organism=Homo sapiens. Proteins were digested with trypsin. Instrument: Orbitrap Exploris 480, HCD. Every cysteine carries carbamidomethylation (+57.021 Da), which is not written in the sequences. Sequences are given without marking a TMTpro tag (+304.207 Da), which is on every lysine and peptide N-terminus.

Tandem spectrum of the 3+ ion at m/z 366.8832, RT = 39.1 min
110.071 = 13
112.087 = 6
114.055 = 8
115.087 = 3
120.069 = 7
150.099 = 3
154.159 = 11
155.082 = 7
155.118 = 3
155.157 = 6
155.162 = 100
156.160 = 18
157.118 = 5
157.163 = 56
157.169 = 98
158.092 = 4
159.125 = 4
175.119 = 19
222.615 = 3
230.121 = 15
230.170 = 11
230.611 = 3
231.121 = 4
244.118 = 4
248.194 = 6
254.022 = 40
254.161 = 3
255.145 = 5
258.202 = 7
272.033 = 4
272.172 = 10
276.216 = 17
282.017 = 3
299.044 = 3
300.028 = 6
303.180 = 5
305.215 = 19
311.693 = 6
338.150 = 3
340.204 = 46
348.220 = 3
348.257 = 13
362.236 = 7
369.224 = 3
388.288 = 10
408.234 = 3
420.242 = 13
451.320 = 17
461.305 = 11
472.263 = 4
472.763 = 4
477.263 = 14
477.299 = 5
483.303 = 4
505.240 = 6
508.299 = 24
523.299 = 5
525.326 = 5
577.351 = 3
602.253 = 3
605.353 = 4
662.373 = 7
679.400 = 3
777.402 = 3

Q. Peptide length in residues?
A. It has 7 residues.

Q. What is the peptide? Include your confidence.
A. DGPPRPR
Probability correct: 0.99

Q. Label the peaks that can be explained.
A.
175.119,y1+
272.172,y2+
525.326,y4+
311.693,y5++
679.400,y6+
340.204,y6++
420.242,b1+
477.263,b2+
158.092,y1-NH3+
254.161,y2-H2O+
255.145,y2-NH3+
508.299,y4-NH3+
605.353,y5-NH3+
303.180,y5-NH3++
662.373,y6-NH3+
408.234,internal GPPR
112.087,imm. R-NH3
305.215,whole tag

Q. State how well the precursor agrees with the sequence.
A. +1.0 ppm, based on a calculated m/z of 366.8828.

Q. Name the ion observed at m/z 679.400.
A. You are looking at y6+ at m/z 679.400, which corresponds to the last 6 residues (GPPRPR), charge 1+.